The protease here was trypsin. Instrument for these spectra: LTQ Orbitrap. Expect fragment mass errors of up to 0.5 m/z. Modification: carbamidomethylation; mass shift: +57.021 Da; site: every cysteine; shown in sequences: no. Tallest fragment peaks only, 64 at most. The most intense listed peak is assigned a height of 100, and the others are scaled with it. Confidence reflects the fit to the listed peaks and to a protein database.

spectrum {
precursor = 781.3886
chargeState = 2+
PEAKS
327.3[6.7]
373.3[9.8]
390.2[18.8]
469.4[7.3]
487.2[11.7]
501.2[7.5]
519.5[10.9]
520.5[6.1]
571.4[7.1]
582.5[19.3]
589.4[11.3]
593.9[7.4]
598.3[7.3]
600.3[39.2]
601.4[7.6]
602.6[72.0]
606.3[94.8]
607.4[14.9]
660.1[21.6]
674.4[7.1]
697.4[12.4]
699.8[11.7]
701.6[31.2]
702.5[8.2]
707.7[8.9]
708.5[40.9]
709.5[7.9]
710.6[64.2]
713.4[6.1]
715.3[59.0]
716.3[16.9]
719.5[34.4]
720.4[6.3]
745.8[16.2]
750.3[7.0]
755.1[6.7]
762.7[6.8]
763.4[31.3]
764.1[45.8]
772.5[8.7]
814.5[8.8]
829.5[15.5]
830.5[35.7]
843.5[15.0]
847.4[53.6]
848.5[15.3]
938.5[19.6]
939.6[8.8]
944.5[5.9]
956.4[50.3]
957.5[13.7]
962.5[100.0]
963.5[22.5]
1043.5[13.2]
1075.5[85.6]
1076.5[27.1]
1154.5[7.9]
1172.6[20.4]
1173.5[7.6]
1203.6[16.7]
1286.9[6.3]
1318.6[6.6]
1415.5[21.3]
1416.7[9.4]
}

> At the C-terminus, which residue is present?
Lysine (K).

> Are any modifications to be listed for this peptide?
None.

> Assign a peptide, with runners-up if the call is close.
AATDKLDQISENEK
Confidence in the match: confident

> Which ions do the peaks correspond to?
ion	m/z
y3	390.2
b5	487.2
y4-H2O	501.2
b6	600.3
b6 iso1	601.4
y10++	602.6
y5	606.3
y5 iso1	607.4
y11++	660.1
b7-H2O	697.4
b13++	708.5
y12++	710.6
b7	715.3
b7 iso1	716.3
y6	719.5
y6 iso1	720.4
y13++	745.8
prec-H2O++	772.5
y7	847.4
y7 iso1	848.5
b9-H2O	938.5
b9-H2O iso1	939.6
y8-H2O	944.5
b9	956.4
b9 iso1	957.5
y8	962.5
y8 iso1	963.5
b10	1043.5
y9	1075.5
y9 iso1	1076.5
b11-H2O	1154.5
b11	1172.6
b11 iso1	1173.5
y10	1203.6
y11	1318.6
b13	1415.5
b13 iso1	1416.7

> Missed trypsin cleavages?
1, namely after K5.

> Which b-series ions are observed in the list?
b5, b6, b7, b9, b10, b11 and b13.

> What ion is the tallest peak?
m/z 962.5 represents y8, namely the last 8 residues (DQISENEK), charge 1+.

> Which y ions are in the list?
y3, y5, y6, y7, y8, y9, y10, y11, y12 and y13.